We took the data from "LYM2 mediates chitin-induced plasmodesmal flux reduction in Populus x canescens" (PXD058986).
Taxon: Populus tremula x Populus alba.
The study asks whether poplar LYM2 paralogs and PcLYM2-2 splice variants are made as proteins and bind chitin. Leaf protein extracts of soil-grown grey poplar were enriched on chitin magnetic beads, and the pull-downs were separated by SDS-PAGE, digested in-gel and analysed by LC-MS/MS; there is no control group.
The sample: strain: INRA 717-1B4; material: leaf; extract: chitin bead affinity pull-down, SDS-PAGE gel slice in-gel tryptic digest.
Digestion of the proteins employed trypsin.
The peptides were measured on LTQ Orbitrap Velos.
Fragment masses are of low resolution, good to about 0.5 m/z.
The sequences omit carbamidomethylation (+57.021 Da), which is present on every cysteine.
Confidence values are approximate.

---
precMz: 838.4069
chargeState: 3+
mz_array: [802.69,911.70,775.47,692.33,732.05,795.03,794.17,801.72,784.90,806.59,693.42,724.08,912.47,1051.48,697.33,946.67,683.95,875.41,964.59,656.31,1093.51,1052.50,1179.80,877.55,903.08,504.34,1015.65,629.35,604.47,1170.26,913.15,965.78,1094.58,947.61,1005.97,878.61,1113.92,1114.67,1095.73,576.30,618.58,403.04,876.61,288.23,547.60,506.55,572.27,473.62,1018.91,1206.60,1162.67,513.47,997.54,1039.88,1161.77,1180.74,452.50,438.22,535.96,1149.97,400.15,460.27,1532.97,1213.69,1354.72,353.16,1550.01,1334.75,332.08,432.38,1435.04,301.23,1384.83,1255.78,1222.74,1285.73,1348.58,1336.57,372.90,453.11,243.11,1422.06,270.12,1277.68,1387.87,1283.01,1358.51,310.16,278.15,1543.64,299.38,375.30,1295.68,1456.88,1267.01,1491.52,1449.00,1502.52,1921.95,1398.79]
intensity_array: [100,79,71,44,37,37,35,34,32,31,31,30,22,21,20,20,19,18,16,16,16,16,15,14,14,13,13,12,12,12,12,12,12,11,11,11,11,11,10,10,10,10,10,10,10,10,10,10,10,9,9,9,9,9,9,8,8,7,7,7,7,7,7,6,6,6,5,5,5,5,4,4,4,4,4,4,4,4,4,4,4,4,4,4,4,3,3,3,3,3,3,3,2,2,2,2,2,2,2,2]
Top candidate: HYVQLYAAM[Oxidation]LQQSSNASTSELR
Posterior probability: 0.99
Other candidates: none close
Mods: oxidation on M9
Chemical formula: C107H169N31O37S
Calculated monoisotopic mass: 2512.2016 Da
Precursor mass error: -1.1 ppm
Intensity explained: 38%
Bond coverage: 14 of 21
Observed mass: 2512.199 Da
Stretches of unproven order: H1-Y2, Q4-Y6, A8-M9, N15-A16, S17-T18, S19-E20
Matched peaks: 288.23 (y2), 301.23 (b2), 400.15 (b3), 403.04 (b6^2+), 438.22 (b7^2+), 504.34 (y4), 547.60 (b9^2+), 692.33 (y6), 732.05 (b12^2+), 775.47 (b13^2+), 875.41 (b7), 877.55 (y8), 911.70 (b16^2+), 964.59 (y9), 965.78 (y9 13C), 1005.97 (b18^2+), 1051.48 (y10), 1052.50 (y10 13C), 1093.51 (b9), 1094.58 (b9 13C), 1113.92 (b20^2+), 1162.67 (y11-NH3), 1170.26 (b21^2+), 1179.80 (y11 or y21-H2O^2+), 1206.60 (b10), 1334.75 (b11)